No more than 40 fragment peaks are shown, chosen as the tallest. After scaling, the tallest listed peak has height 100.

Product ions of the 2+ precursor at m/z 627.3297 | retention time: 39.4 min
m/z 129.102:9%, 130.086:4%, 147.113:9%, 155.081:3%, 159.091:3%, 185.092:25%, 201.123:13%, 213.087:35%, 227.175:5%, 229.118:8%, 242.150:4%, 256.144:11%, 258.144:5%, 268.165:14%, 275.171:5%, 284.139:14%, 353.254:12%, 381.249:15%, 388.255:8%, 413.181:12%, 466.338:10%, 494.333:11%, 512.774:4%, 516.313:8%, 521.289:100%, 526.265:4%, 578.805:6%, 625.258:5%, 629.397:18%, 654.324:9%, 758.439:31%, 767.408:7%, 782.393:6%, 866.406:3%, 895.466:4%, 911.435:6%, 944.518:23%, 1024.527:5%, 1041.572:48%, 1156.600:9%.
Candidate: PDPWELQLQK (0.99)
Elemental formula: C58H88N14O17
Explained intensity: 79%
Bonds covered: 9 of 9
Neutral mass: 1252.645 Da
Specificity: one end was not made by the enzyme
Order not fixed by the main ion series: none
Identified fragments:
  129.10 y1-H2O+
  130.09 y1-NH3+
  147.11 y1+
  159.09 Imm-W
  185.09 a2+
  213.09 b2+
  242.15 internal LQ
  256.14 internal PW-CO
  258.14 y2-NH3+
  275.17 y2+
  284.14 internal PW
  388.26 y3+
  413.18 internal PWE
  512.77 y8-NH3++
  516.31 y4+
  521.29 y8++
  526.27 internal PWEL
  578.81 y9++
  625.26 b5+
  629.40 y5+
  654.32 internal PWELQ
  758.44 y6+
  767.41 internal PWELQL
  866.41 b7+
  944.52 y7+
  1041.57 y8+
  1156.60 y9+

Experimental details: Conditions of this sample: run type: standard; material: synthetic tryptic peptide pool. Instrument = Orbitrap Fusion ETD; fragmentation = HCD. Origin: chemical peptide synthesis.